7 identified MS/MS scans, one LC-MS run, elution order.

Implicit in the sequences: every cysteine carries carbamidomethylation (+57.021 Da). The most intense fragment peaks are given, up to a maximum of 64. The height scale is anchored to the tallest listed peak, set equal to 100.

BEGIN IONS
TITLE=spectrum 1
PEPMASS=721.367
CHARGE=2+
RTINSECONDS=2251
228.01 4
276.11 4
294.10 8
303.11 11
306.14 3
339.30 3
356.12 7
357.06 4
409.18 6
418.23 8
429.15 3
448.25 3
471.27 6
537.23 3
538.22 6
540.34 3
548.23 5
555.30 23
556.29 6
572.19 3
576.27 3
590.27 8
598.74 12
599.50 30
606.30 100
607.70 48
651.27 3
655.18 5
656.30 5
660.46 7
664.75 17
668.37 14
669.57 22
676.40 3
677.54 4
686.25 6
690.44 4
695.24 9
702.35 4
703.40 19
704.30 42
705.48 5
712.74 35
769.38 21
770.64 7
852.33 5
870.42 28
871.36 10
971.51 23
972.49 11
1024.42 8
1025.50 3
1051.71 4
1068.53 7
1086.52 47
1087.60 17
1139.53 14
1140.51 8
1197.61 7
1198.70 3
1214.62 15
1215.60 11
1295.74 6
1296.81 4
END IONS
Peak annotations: y11^2+ at 607.70; y10 at 1086.52; precursor-H2O^2+ at 712.74; y8 at 870.42; y5 at 555.30; y9 at 971.51; y7 at 769.38; y10 13C at 1087.60; y11 at 1214.62; y6 at 668.37; b10 at 1139.53; b11^2+ or y11-H2O^2+ at 598.74; y9 13C at 972.49; y3 at 303.11; y11 13C at 1215.60; y8 13C at 871.36; y4 at 418.23; b9 at 1024.42; b10 13C at 1140.51; y11-NH3 at 1197.61; y10-H2O at 1068.53; b3 at 356.12; y5 13C at 556.29; y5-NH3 at 538.22; b4 at 471.27; b12 at 1295.74; b12 13C at 1296.81; y5-H2O at 537.23; y11-NH3 13C at 1198.70; b9 13C at 1025.50; b3-NH3 at 339.30; b5 at 572.19; y6-NH3 at 651.27
Candidates:
1. NLQDTTTLHN(+0.98)GVK - firm, 99%
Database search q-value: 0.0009

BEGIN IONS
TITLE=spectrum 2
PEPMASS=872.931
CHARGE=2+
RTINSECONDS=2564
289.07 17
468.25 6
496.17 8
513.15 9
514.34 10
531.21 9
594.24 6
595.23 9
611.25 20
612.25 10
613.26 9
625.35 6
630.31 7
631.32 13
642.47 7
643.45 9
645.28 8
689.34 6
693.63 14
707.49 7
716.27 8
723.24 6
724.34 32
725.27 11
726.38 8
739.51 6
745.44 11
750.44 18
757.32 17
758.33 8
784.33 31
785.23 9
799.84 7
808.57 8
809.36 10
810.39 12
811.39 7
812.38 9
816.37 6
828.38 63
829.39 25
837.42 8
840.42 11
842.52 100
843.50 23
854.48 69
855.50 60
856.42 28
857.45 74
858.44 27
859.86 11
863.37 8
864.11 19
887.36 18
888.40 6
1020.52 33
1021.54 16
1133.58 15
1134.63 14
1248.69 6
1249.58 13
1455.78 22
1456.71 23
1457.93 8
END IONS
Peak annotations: y7 at 857.45; y8 at 1020.52; b6 at 724.34; y7 13C at 858.44; b12 13C at 1456.71; b12 at 1455.78; b5 at 611.25; y12^2+ at 750.44; b7 at 887.36; y2 at 289.07; y8 13C at 1021.54; y9 at 1133.58; y11^2+ at 693.63; y9 13C at 1134.63; y5 at 631.32; b6 13C at 725.27; y7-NH3 at 840.42; b5 13C at 612.25; precursor-H2O^2+ at 863.37; b4 at 496.17; b6-NH3 at 707.49; b7 13C at 888.40; y10 at 1248.69; y13^2+ at 816.37; b5-NH3 at 594.24; a4 at 468.25
Candidates:
1. LMNHDLYPEKVDNR isolated at M+1 - firm, 99%
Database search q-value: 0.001

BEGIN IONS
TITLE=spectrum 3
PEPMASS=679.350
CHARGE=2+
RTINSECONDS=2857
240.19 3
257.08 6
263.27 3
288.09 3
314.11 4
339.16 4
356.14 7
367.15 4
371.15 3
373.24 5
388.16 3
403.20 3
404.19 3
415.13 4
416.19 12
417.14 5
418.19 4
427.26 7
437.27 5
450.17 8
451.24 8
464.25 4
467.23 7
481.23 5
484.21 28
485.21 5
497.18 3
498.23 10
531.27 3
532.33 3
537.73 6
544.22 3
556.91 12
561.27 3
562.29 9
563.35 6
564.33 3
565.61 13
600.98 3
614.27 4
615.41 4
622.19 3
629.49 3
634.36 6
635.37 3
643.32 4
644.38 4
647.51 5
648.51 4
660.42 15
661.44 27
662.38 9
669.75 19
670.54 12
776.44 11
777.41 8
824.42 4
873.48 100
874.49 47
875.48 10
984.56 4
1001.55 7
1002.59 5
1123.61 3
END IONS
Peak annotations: y8 at 873.48; y8 13C at 874.49; b4 at 484.21; b6-NH3 or y6-H2O at 661.44; precursor-H2O^2+ at 669.75; b6-H2O at 660.42; y10^2+ at 565.61; y7 at 776.44; b3 at 356.14; y9 at 1001.55; b4-NH3 at 467.23; y8^2+ at 437.27; y9 13C at 1002.59; b4 13C at 485.21; y9-NH3 at 984.56; b3-NH3 at 339.16
Candidates:
1. LNQQPPNFAEAK isolated at M+1 - firm, 99%
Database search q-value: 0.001

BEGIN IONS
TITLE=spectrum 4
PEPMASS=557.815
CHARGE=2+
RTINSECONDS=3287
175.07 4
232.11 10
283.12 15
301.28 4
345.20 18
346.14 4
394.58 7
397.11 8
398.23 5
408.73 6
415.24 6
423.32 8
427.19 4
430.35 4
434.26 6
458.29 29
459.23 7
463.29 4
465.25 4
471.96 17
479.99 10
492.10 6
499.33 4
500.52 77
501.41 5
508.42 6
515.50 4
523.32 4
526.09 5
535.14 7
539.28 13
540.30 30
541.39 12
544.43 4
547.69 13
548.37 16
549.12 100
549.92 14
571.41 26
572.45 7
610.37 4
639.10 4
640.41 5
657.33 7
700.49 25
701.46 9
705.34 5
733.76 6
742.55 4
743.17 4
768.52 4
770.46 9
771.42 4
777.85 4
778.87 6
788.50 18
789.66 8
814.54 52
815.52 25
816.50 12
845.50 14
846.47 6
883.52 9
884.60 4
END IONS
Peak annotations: precursor-H2O^2+ at 549.12; y9^2+ at 500.52; y7 at 814.54; y4 at 458.29; y5 at 571.41; y7 13C at 815.52; y6 at 700.49; y3 at 345.20; y8^2+ at 471.96; b3-H2O at 283.12; y2 at 232.11; b7 at 770.46; y6 13C at 701.46; b8 at 883.52; b4-H2O at 397.11; y4 13C at 459.23; y5 13C at 572.45; b6 at 657.33; b4 at 415.24; b6-NH3 at 640.41; b7 13C at 771.42; b3 at 301.28; b8 13C at 884.60; y1 at 175.07
Candidates:
1. N(+0.98)GKNELLLGR - good, 95%
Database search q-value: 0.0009

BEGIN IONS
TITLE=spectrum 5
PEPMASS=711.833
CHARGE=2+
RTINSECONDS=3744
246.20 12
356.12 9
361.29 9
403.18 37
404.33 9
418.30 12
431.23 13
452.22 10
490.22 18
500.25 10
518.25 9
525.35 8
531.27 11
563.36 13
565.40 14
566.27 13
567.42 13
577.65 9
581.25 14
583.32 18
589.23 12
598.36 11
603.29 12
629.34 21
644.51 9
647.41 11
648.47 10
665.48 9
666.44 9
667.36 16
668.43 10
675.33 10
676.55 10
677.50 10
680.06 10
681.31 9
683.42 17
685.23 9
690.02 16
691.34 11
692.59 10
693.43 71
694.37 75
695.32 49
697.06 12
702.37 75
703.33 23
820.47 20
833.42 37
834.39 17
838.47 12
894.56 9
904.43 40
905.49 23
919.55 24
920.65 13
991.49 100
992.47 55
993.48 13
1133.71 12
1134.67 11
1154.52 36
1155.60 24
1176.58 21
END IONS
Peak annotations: y9 at 991.49; precursor-H2O^2+ at 702.37; y9 13C at 992.47; y8 at 904.43; a4 at 403.18; y7 at 833.42; y10 at 1154.52; y10 13C at 1155.60; y8 13C at 905.49; b11 at 1176.58; y4 at 490.22; y7 13C at 834.39; b4 at 431.23; y5 at 603.29; y2 at 246.20; b5-H2O at 500.25; b5 at 518.25; y3 at 361.29
Candidates:
1. GPLYSADDIEDAR isolated at M+1 - firm, 99%
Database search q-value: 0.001

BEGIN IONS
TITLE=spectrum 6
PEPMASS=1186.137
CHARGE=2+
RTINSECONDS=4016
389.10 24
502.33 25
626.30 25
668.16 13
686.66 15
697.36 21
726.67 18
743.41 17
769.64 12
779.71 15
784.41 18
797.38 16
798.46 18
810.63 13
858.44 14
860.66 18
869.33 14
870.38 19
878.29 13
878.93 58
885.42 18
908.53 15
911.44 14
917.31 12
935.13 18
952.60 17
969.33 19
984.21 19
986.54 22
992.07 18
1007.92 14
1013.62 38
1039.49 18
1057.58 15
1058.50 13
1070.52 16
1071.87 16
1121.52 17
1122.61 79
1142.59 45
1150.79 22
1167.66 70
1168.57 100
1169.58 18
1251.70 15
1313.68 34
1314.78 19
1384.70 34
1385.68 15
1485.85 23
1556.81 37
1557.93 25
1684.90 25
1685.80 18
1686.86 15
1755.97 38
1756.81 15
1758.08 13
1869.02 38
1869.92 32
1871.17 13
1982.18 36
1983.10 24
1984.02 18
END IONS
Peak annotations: b11-NH3 at 1167.66; b17 at 1755.97; b18 at 1869.02; b9 at 1013.62; b15 at 1556.81; b19 at 1982.18; b13 at 1384.70; b12 at 1313.68; b18 13C at 1869.92; b5 at 626.30; y4 at 502.33; b15 13C at 1557.93; b16 at 1684.90; b19 13C at 1983.10; y14 at 1485.85; y9 at 986.54; b6 at 697.36; b12 13C at 1314.78; b18^2+ at 935.13; b8 or y8 at 885.42; b7 at 784.41; b16 13C at 1685.80; y14^2+ or b14^2+ at 743.41; b10 at 1070.52; b13 13C at 1385.68; y10 at 1057.58; y6 at 686.66; b17 13C at 1756.81; y10 13C at 1058.50
Candidates:
1. RLVQEASTQGNEATAQALIIEK isolated at M+1 - firm, 99%
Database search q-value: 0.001

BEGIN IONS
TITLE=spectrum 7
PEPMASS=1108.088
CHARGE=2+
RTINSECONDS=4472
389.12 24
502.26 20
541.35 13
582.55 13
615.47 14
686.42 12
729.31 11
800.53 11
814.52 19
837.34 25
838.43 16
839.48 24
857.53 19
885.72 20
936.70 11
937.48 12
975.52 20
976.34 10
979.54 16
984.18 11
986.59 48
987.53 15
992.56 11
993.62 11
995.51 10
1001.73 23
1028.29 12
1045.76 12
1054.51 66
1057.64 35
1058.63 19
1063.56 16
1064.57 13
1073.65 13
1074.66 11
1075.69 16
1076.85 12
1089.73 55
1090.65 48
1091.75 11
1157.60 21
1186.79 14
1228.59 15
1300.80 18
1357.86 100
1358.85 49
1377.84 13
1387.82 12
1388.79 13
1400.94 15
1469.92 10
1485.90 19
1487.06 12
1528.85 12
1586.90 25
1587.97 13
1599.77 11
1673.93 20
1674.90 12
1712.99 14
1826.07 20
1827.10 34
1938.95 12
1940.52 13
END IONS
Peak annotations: y13 at 1357.86; y13 13C at 1358.85; y9 at 986.59; y10 at 1057.64; y15 at 1586.90; b8-H2O at 839.48; y19^2+ at 1001.73; b11 at 1157.60; b18 at 1826.07; y8 at 885.72; y16 at 1673.93; y4 at 502.26; y10 13C at 1058.63; y14 at 1485.90; y7 at 814.52; b8 at 857.53; y12 at 1300.80; y9 13C at 987.53; b12 at 1228.59; y5 at 615.47; y11 at 1186.79; b17 at 1712.99; b5 at 541.35; y15 13C at 1587.97; y14 13C at 1487.06; b19 at 1938.95; y16 13C at 1674.90; y6 at 686.42; y18^2+ at 937.48; b15 at 1528.85; b16 at 1599.77; b7 at 729.31
Candidates:
1. LVQEASTQGNEATAQALIIEK isolated at M+1 - firm, 99%
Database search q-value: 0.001

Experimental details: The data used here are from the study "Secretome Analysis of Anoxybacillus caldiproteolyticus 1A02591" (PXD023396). The specimen is from Thermaerobacillus caldiproteolyticus. Recorded for this sample: strain: 1A02591; material: culture supernatant (secretome); medium: casein medium (0.3% casein, 0.2% yeast extract, artificial seawater, pH 7.5); time: 12 h growth at 55°C; extract: TCA/acetone precipitated proteins, trypsin digest; genome: JAEILW000000000. The digesting enzyme was trypsin. Instrument: LTQ Orbitrap Elite, CID. The fragment scans are low resolution (about ±0.5 m/z).